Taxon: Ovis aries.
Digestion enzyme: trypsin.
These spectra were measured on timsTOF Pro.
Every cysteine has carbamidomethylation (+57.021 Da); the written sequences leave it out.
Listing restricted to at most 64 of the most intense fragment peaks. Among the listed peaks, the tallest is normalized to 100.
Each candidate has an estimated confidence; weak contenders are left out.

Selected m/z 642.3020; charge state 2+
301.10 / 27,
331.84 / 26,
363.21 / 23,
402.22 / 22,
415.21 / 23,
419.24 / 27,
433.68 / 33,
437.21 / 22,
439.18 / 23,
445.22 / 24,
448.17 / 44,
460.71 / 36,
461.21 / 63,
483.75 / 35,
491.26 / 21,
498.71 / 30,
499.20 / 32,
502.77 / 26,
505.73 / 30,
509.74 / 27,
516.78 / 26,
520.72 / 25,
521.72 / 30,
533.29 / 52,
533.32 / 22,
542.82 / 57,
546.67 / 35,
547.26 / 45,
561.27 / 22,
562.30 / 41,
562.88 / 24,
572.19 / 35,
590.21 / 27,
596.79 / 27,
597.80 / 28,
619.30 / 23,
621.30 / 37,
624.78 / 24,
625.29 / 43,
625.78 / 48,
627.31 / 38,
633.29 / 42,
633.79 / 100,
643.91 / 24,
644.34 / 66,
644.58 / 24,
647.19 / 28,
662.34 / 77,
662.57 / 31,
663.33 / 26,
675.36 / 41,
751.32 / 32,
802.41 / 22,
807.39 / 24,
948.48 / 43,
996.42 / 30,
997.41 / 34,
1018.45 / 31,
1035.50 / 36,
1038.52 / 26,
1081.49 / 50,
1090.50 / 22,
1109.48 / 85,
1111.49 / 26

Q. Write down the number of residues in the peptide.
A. Number of residues: 10.

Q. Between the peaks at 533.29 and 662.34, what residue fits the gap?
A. The step is 129.05; glutamate (E) has residue mass 129.04 and matches it.

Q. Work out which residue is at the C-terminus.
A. Arginine (R)

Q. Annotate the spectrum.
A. 419.24 is y3, 533.29 is y4, 662.34 is y5, 562.30 is y9++, 751.32 is b6, 996.42 is b8, 498.71 is b8++, 1109.48 is b9, 402.22 is y3-NH3, 948.48 is y7-NH3, 1035.50 is y8-NH3, 301.10 is b3-H2O, 448.17 is b4-H2O, 633.29 is precursor-H2O++, 633.79 is precursor-NH3++, 547.26 is int(FREN)

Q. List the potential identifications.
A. CASFRENMLR
Confidence: near certain, 99%

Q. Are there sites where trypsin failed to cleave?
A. 1 skipped, after R5.

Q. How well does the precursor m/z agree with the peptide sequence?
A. Calc. m/z 642.3028, error -1.3 ppm.

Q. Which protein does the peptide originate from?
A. Signal recognition particle receptor subunit beta (JEQ12_001804, A0A836AQP3), residues 716 to 725 (not unique: other genes encoding it, 1).